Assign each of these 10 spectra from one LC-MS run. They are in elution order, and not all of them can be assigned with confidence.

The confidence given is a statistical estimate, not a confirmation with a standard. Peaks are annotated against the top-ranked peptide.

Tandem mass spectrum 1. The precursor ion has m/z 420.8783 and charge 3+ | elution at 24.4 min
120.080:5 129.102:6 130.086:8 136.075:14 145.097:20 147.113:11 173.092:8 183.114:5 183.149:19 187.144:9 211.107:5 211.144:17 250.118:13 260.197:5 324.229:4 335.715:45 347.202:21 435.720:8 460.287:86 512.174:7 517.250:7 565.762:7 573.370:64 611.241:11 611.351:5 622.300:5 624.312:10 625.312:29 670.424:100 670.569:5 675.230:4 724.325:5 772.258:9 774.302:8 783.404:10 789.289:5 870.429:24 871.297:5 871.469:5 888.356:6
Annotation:
| m/z | ion |
|---|---|
| 870.429 | y7 |
| 136.075 | imm(Y) |
| 147.113 | y1 |
| 783.404 | y6 |
| 435.720 | y7 2+ |
| 130.086 | y1-NH3 |
| 565.762 | y9-NH3 2+ |
| 517.250 | y8 2+ |
| 129.102 | y1-H2O |
| 211.107 | b2-NH3 |
| 260.197 | y2 |
| 611.351 | y5 |
Hits:
  LNYSD[Carbamidomethyl]HDVIK [0.65]
  LNYSDH[Carbamidomethyl]DVIK [0.05]
  other [0.30]
Same sequence; the site is what is uncertain.
Observed mass: 1259.613 Da

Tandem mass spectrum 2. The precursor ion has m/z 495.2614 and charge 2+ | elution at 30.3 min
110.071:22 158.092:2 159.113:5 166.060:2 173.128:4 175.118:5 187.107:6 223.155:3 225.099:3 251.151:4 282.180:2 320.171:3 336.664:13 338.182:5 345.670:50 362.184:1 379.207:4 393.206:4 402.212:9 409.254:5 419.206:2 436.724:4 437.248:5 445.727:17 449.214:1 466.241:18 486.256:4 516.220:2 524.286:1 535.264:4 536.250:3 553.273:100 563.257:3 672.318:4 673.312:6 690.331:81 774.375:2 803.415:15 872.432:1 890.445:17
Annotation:
| m/z | ion |
|---|---|
| 553.273 | y5 |
| 690.331 | y6 |
| 345.670 | y6 2+ |
| 110.071 | imm(H) |
| 466.241 | y4 |
| 445.727 | y8 2+ |
| 890.445 | y8 |
| 803.415 | y7 |
| 336.664 | y6-H2O 2+ |
| 402.212 | y7 2+ |
| 187.107 | b2 |
| 673.312 | y6-NH3 |
| 409.254 | a4 |
| 159.113 | a2 |
| 338.182 | internal-SIH |
| 437.248 | b4 |
| 175.118 | y1 |
| 535.264 | y5-H2O |
| 393.206 | y7-H2O 2+ |
| 486.256 | p-H2O 2+ |
| 672.318 | y6-H2O |
| 251.151 | internal-IH |
| 436.724 | y8-H2O 2+ |
| 379.207 | y3 |
| 536.250 | y5-NH3 |
| 225.099 | internal-HS |
| 320.171 | internal-SIH-H2O |
| 223.155 | internal-IH-CO |
| 282.180 | b3-H2O |
| 158.092 | y1-NH3 |
| 524.286 | b5 |
| 449.214 | y4-NH3 |
| 362.184 | y3-NH3 |
| 872.432 | y8-H2O |
Hits:
  VSIHSSGFR [0.99]
Calculated mass: 988.5090 Da
Observed mass: 988.508 Da
Stretches of unproven order: G7-F8

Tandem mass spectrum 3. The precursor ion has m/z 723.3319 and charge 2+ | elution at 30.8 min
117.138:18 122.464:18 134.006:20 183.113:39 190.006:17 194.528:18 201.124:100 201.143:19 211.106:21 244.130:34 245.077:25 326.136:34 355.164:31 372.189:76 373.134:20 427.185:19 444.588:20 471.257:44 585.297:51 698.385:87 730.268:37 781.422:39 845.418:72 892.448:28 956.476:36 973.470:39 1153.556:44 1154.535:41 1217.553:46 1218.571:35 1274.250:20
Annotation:
| m/z | ion |
|---|---|
| 201.124 | a2 |
| 698.385 | y6 |
| 372.189 | y3 |
| 845.418 | y7 |
| 585.297 | y5 |
| 1217.553 | y10 |
| 471.257 | y4 |
| 1153.556 | y10-CH4SO |
| 781.422 | y7-CH4SO |
| 973.470 | y8 |
| 730.268 | b6-H2O |
| 244.130 | y2 |
| 326.136 | b3-H2O |
| 355.164 | y3-NH3 |
| 245.077 | internal-DE |
| 211.106 | b2-H2O |
| 373.134 | internal-DEQ |
Hits:
  EVDEQM[Oxidation]LNVQN[Ammonia-loss]K [0.55]
  EVDEQM[Oxidation]LNVQ[Ammonia-loss]NK [0.20]
  other [0.25]
Same sequence; the site is what is uncertain.
Observed mass: 1444.649 Da

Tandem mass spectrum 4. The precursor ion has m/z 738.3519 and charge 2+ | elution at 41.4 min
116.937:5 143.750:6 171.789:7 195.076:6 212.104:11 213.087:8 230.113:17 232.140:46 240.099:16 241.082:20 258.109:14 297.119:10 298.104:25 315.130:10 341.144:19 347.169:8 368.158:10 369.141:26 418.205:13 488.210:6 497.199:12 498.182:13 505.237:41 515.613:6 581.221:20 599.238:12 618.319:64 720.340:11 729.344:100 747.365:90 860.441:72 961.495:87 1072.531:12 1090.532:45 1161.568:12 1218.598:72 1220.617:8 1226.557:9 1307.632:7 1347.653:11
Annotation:
| m/z | ion |
|---|---|
| 729.344 | b7 |
| 747.365 | y7 |
| 961.495 | y9 |
| 860.441 | y8 |
| 1218.598 | y12 |
| 618.319 | y6 |
| 232.140 | y2 |
| 1090.532 | y10 |
| 505.237 | y5 |
| 369.141 | b4-NH3 |
| 298.104 | b3-NH3 |
| 241.082 | b2-NH3 |
| 230.113 | a2 |
| 240.099 | b2-H2O |
| 258.109 | b2 |
| 418.205 | y4 |
| 498.182 | b5-NH3 |
| 497.199 | b5-H2O |
| 599.238 | b6-NH3 |
| 1161.568 | y11 |
| 1072.531 | y10-H2O |
| 1347.653 | y13 |
| 315.130 | b3 |
| 368.158 | b4-H2O |
| 297.119 | b3-H2O |
| 1226.557 | b12-H2O |
| 347.169 | y3 |
| 488.210 | y5-NH3 |
Hits:
  QEGAETLELSADGR [0.99]
Calculated mass: 1474.6900 Da
Observed mass: 1474.689 Da
Stretches of unproven order: G13-R14

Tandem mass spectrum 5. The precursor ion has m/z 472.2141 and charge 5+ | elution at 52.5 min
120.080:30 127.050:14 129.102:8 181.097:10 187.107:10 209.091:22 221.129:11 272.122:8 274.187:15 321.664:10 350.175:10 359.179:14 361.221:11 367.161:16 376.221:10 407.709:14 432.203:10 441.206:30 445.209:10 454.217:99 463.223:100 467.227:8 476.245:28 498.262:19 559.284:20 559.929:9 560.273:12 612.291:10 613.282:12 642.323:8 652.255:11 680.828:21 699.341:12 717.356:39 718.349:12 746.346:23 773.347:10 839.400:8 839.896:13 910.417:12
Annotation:
| m/z | ion |
|---|---|
| 454.217 | y11 3+ |
| 120.080 | imm(F) |
| 746.346 | y12 2+ |
| 680.828 | y11 2+ |
| 839.896 | y14 2+ M+1 |
| 613.282 | y15 3+ |
| 910.417 | y7 |
| 612.291 | y10 2+ |
| 376.221 | y3 |
| 773.347 | y6 |
| 559.929 | y14 3+ |
| 839.400 | y14 2+ |
| 272.122 | b3 |
| 129.102 | y1-H2O |
Hits:
  GDVFTC[Carbamidomethyl]SVMHEALHN[Ammonia-loss]HYTQK [0.35]
  other [0.65]
Observed mass: 2356.034 Da

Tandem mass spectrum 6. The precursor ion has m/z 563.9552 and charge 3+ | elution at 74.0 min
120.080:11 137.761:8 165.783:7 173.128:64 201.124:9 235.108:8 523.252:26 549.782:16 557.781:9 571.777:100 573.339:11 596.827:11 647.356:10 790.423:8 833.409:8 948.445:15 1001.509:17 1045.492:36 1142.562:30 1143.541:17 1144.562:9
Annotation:
| m/z | ion |
|---|---|
| 571.777 | y10 2+ |
| 173.128 | a2 |
| 1045.492 | y9 |
| 1142.562 | b11 |
| 523.252 | y9 2+ |
| 948.445 | y8 |
| 120.080 | imm(F) |
| 647.356 | y5 |
| 201.124 | b2 |
| 833.409 | y7 |
| 235.108 | internal-SF |
Hits:
  SISFIPPDGEVELMR [0.75]
  other [0.25]
Observed mass: 1688.844 Da

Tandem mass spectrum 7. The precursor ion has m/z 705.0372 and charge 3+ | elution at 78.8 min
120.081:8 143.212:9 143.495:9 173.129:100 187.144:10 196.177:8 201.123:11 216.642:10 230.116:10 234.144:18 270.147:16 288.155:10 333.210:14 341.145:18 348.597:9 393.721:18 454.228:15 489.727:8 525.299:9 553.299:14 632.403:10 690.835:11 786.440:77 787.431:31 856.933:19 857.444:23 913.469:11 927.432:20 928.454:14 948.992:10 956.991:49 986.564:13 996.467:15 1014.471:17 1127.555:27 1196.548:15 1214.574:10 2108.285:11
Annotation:
| m/z | ion |
|---|---|
| 173.129 | a2 |
| 786.440 | y7 |
| 956.991 | y18 2+ |
| 1127.555 | b11 |
| 856.933 | y16 2+ |
| 393.721 | y7 2+ |
| 234.144 | y2 |
| 341.145 | internal-PDQ |
| 270.147 | b3-H2O |
| 1196.548 | b12-H2O |
| 454.228 | internal-LPDQ |
| 553.299 | internal-PDQLV |
| 333.210 | y3 |
| 986.564 | y9 |
| 913.469 | y17 2+ |
| 201.123 | b2 |
| 1214.574 | b12 |
| 288.155 | b3 |
| 120.081 | imm(F) |
Hits:
  SLSLGGH[Carbamidomethyl]VGFDSLPDQLVSK [0.25]
  SLSLGGHVGFD[Carbamidomethyl]SLPDQLVSK [0.15]
  other [0.60]
Same sequence; the site is what is uncertain.
Observed mass: 2112.090 Da

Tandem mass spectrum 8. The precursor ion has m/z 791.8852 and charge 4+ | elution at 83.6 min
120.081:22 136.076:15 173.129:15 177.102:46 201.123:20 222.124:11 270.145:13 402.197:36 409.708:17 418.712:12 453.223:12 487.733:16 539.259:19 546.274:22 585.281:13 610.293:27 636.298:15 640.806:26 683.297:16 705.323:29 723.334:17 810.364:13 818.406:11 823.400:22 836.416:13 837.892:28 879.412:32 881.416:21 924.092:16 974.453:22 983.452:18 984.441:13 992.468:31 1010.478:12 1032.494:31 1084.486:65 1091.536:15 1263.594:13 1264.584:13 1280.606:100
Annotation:
| m/z | ion |
|---|---|
| 1280.606 | y12 |
| 1084.486 | y10 |
| 402.197 | y4 |
| 992.468 | b10-H2O |
| 705.323 | b7-H2O |
| 610.293 | y6 |
| 640.806 | y12 2+ |
| 823.400 | y8 |
| 201.123 | internal-SL |
| 539.259 | y5 |
| 723.334 | b7 |
| 1091.536 | b11-H2O |
| 636.298 | b6 |
| 173.129 | internal-SL-CO |
| 136.076 | imm(Y) |
| 836.416 | b8 |
| 1263.594 | y12-NH3 |
| 270.145 | internal-PAT |
| 1010.478 | b10 |
| 818.406 | b8-H2O |
Hits:
  QSSGLYSLSSVVSVTSSSQPVTC[Carbamidomethyl]NVAHPATN [0.90]
Calculated mass: 3163.5092 Da
Observed mass: 3163.512 Da
Stretches of unproven order: Q1-Y6, V11-Q19, P20-V21, T22-C23, N24-V25, P28-N31

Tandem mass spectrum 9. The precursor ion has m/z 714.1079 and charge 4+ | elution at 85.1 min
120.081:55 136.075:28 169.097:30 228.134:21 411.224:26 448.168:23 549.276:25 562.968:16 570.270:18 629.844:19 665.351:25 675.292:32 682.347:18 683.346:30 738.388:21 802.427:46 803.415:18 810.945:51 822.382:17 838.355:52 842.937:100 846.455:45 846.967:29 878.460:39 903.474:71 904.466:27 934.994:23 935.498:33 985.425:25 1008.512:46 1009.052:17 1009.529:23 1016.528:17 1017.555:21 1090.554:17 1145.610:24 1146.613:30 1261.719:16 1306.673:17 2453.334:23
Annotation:
| m/z | ion |
|---|---|
| 842.937 | y15 2+ |
| 120.081 | imm(F) |
| 838.355 | b6 |
| 810.945 | y15-CH4SO 2+ |
| 1008.512 | y8 |
| 846.455 | y16-CH4SO 2+ |
| 878.460 | y16 2+ |
| 935.498 | y17 2+ M+1 |
| 675.292 | b5 |
| 169.097 | internal-AP |
| 683.346 | y5 |
| 1146.613 | y20 2+ |
| 136.075 | imm(Y) |
| 549.276 | internal-PSGHGL |
| 985.425 | b7 |
| 934.994 | y17 2+ |
| 448.168 | internal-C[Propionamide]C[Carbamidomethyl]L |
| 228.134 | b2 |
| 570.270 | y4 |
Hits:
  VQC[Propionamide]C[Carbamidomethyl]LYFIAPSGHGLKPLDIEFM[Oxidation]K [0.40]
  other [0.60]
Observed mass: 2852.402 Da

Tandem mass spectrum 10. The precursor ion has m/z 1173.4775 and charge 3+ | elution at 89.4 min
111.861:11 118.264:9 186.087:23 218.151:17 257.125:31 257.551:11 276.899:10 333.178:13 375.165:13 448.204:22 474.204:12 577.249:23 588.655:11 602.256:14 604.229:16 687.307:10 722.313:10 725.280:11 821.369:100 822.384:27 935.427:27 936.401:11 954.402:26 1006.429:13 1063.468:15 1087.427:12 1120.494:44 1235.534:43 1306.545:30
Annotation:
| m/z | ion |
|---|---|
| 821.369 | y7 |
| 1120.494 | y11 |
| 1235.534 | y12 |
| 257.125 | b3 |
| 1306.545 | y13 |
| 935.427 | y8 |
| 954.402 | y19 2+ |
| 577.249 | y5 |
| 186.087 | b2 |
| 448.204 | y4 |
| 218.151 | y2 |
| 604.229 | internal-PFEDD |
| 1063.468 | y10 |
| 602.256 | internal-PFGGNE |
| 333.178 | y3 |
| 474.204 | b5-NH3 |
Hits:
  GQAYATEWSDDESGNPFGGNEAN[Deamidated]GGANPFEDDAK [0.90]
Calculated mass: 3517.4091 Da
Observed mass: 3517.411 Da
Stretches of unproven order: G1-Q2, Y4-N15, P16-E21, G25-A26, P28-F29, A33-K34

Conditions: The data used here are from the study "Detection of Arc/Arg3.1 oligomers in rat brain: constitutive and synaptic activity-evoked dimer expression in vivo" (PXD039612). Derived from Rattus norvegicus. Cleaved with trypsin. Measured on Orbitrap Exploris 480 (HCD).